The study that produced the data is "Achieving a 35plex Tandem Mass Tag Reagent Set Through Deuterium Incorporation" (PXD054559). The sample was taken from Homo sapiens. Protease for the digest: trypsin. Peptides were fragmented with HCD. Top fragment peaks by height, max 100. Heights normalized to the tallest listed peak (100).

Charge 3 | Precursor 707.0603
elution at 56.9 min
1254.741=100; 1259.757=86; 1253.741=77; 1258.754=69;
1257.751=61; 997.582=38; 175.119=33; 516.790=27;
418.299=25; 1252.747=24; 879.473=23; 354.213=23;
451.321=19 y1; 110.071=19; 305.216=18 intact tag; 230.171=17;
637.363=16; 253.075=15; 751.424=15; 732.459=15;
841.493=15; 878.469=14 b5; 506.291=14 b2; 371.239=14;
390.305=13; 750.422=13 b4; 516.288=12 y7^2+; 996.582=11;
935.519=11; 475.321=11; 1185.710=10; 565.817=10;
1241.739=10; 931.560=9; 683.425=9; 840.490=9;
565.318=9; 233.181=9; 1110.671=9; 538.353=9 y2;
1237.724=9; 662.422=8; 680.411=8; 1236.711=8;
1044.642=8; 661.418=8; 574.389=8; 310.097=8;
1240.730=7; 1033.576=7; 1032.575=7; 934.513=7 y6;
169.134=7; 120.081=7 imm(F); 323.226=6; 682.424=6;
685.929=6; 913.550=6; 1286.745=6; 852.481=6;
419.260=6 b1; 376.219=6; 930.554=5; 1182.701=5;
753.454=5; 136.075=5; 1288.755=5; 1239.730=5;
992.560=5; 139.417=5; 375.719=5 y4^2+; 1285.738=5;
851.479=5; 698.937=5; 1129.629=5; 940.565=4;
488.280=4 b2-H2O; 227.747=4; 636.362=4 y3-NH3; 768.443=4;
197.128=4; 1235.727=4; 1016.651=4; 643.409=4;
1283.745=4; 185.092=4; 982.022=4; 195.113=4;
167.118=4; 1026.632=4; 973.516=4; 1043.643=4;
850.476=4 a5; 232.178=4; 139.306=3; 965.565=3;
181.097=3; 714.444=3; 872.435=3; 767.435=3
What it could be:
#1 [TMTpro]-NSPFQIPPPSPDSK[TMTpro] (0.90)
PTMs: a TMTpro tag on the N-terminus and a TMTpro tag on K14 | Theoretical neutral mass: 2118.1607 Da | Mass error: -0.7 ppm | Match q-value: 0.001 | Protein: Liprin-beta-1 (PPFIBP1, Q86W92) | Protein positions: 570-583 | Observed mass: 2118.159 Da | Residues the ladder does not order: P3-F4, I6-P7, P9-S10, P11-D12